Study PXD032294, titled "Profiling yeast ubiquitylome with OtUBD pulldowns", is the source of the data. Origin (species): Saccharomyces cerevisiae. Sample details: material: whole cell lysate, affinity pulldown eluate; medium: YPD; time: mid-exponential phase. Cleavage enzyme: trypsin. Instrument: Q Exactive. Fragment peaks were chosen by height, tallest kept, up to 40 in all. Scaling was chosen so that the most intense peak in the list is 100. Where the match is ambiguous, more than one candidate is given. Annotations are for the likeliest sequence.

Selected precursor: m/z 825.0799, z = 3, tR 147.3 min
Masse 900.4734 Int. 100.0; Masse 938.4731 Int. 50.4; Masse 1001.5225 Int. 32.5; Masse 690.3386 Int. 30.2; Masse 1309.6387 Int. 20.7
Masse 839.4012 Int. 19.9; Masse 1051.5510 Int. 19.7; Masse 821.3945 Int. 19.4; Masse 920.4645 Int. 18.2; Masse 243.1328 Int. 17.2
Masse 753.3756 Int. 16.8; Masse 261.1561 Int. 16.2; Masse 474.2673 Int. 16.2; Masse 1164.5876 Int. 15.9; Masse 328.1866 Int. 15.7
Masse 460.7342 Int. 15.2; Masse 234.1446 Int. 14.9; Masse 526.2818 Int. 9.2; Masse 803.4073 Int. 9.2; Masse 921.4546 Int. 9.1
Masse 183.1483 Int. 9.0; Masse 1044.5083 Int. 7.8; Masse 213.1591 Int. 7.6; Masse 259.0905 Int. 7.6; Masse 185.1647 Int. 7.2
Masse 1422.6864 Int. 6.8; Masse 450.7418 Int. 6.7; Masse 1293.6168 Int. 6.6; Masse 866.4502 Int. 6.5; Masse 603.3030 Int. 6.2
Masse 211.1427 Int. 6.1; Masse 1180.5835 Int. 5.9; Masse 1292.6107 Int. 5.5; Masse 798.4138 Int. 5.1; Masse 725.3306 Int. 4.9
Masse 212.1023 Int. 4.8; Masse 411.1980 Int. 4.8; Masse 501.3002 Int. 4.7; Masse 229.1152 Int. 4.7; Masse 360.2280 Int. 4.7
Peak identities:
  183.1483 internal PI-CO
  185.1647 internal VI-CO
  211.1427 internal PI
  213.1591 internal VI
  243.1328 internal IE
  259.0905 internal EE
  261.1561 y3
  360.2280 y4
  411.1980 b7-H2O++
  450.7418 y9++
  460.7342 b8-H2O++
  474.2673 y5
  526.2818 b9++
  603.3030 y6
  690.3386 y7
  821.3945 b7-H2O
  839.4012 b7
  900.4734 y9
  920.4645 b8-H2O
  921.4546 b8-NH3
  938.4731 b8
  1001.5225 y10
  1051.5510 b9
  1164.5876 y11
  1180.5835 b10
  1292.6107 b11-NH3
  1293.6168 y12
  1309.6387 b11
  1422.6864 y13
Sequence: HPQEVFTVIEEYTPISENVGGK
Assignment confidence: 99%
PTMs: none; Calculated monoisotopic mass: 2472.2173 Da; Share of listed intensity explained: 84%; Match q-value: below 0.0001; Species: Saccharomyces cerevisiae